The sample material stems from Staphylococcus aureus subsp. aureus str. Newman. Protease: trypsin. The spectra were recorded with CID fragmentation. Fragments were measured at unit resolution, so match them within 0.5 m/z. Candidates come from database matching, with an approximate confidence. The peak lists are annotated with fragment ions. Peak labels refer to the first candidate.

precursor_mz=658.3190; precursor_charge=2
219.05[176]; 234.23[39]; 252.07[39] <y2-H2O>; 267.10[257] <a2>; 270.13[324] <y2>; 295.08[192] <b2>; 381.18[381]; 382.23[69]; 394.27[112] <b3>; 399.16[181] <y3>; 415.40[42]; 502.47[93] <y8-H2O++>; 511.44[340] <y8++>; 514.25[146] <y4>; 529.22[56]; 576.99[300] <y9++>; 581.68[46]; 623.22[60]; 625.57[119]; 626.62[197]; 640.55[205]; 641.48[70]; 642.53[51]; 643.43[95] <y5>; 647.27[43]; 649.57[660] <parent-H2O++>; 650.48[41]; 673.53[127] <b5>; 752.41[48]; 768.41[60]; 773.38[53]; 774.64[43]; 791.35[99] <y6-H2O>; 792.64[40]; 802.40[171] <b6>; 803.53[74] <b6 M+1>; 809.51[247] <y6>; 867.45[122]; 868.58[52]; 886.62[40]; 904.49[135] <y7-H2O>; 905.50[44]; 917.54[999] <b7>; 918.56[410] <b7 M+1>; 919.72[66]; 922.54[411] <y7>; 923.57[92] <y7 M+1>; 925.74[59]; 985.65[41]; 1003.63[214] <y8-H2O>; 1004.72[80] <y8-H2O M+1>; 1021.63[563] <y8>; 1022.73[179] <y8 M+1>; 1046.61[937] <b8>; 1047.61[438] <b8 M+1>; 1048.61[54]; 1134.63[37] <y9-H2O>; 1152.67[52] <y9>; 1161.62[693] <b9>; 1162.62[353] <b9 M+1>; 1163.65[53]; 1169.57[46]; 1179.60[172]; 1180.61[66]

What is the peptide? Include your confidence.
  YMVIR(+10.01)EDEDK(+8.01): 99%

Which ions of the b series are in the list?
b2, b3, b5, b6, b7, b8 and b9.

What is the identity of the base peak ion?
mz=917.54; ion=b7; description=the first 7 residues (YMVIRED), charge 1+